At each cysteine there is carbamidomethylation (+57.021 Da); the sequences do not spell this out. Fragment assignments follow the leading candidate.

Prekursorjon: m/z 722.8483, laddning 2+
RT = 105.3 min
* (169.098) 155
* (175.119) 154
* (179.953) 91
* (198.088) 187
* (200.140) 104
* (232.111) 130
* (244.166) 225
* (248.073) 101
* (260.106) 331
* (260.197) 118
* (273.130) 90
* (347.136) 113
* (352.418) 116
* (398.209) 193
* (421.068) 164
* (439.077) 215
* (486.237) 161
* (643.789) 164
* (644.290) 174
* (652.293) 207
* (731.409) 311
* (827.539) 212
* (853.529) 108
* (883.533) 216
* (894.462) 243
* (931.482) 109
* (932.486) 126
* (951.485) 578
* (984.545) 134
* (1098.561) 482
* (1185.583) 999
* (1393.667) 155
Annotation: 175.119 -> y1 | 232.111 -> a2 | 260.106 -> b2 | 347.136 -> b3 | 731.409 -> y6 | 894.462 -> y7 | 951.485 -> y8 | 1098.561 -> y9 | 1185.583 -> y10
Peptide candidates:
1) VCSFGYENLSIR - 99%
Elemental formula: C63H97N17O20S; Theoretical neutral mass: 1443.6816 Da; Precursor error: +0.3 ppm; Matched intensity: 49%; Bond coverage: 6 of 11; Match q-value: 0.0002; Protein match: Putative restriction endonuclease domain-containing protein (aq_1194, O67253); Species: Aquifex aeolicus; Observed mass: 1443.682 Da

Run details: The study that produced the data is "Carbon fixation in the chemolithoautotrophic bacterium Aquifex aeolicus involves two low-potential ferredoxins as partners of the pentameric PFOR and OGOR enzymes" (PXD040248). Species: Aquifex aeolicus. Experimental condition: strain: VF5; material: cells; medium: SME mineral medium with H2/CO2 and thiosulfate; time: late exponential phase; extract: soluble fraction. The proteins underwent trypsin digestion. Setup: Q Exactive, HCD.